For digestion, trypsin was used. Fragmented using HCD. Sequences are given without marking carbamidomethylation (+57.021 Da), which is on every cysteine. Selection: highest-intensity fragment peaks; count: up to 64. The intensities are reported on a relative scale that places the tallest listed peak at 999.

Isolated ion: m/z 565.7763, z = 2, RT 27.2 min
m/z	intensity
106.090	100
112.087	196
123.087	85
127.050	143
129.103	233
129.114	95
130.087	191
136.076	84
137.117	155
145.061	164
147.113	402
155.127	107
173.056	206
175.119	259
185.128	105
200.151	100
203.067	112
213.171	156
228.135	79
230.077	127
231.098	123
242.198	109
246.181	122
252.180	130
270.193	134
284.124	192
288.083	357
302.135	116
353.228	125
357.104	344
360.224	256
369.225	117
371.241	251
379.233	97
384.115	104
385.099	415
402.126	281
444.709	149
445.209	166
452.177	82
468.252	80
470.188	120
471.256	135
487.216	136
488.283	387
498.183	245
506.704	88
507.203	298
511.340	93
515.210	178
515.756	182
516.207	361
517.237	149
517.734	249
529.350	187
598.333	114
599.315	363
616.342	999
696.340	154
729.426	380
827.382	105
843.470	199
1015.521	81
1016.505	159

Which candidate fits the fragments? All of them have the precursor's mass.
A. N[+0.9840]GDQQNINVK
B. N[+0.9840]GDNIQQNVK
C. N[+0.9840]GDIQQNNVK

B = N[+0.9840]GDNIQQNVK. Totals of matched b and y ions: 7 for A, 12 for B and 7 for C.

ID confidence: high, 99%
Assignments:
y1 147.11
y2 246.18
y3 360.22
y4 488.28
y5 616.34
y6 729.43
y7 843.47
y9 1015.52
b2 173.06
b3 288.08
b4 402.13
b5 515.21
y1-H2O 129.10
y1-NH3 130.09
y4-NH3 471.26
y5-NH3 599.32
b4-H2O 384.12
b4-NH3 385.10
b5-NH3 498.18
a2 145.06
a5 487.22
NI internal 228.14
DN internal 230.08